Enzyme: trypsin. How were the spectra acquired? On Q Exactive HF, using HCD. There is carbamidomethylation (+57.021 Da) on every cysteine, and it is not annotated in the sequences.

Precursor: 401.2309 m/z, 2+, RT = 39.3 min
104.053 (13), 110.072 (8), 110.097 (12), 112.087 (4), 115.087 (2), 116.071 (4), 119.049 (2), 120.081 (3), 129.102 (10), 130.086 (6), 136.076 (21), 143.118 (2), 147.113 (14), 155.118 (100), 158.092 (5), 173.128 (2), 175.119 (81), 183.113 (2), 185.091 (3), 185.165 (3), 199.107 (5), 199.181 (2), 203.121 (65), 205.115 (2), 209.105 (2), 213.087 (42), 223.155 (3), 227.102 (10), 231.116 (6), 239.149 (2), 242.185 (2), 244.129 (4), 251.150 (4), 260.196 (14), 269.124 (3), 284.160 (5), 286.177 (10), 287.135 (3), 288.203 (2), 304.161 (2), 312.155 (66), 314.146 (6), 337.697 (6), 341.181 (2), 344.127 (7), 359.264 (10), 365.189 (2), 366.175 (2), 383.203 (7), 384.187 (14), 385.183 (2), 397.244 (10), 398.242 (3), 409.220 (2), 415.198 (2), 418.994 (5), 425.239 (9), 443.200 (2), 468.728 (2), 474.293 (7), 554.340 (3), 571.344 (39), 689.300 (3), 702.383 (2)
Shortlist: {"VMPDVIK": "99%"}
PTMs: none
Theoretical neutral mass: 800.4466 Da
Share of listed intensity explained: 41%
Backbone bonds with an ion: 6 of 6
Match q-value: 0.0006
Order not fixed by the main ion series: none
Fragment assignments: 312.155: internal-PDV, 203.121: a2, 571.344: y5, 147.113: y1, 260.196: y2, 104.053: immonium M, 359.264: y3, 286.177: y5++, 129.102: y1-H2O, 425.239: internal-PDVI, 474.293: y4, 344.127: internal-MPD, 130.086: y1-NH3, 231.116: b2, 702.383: y6, 443.200: b4, 415.198: a4, 242.185: y2-H2O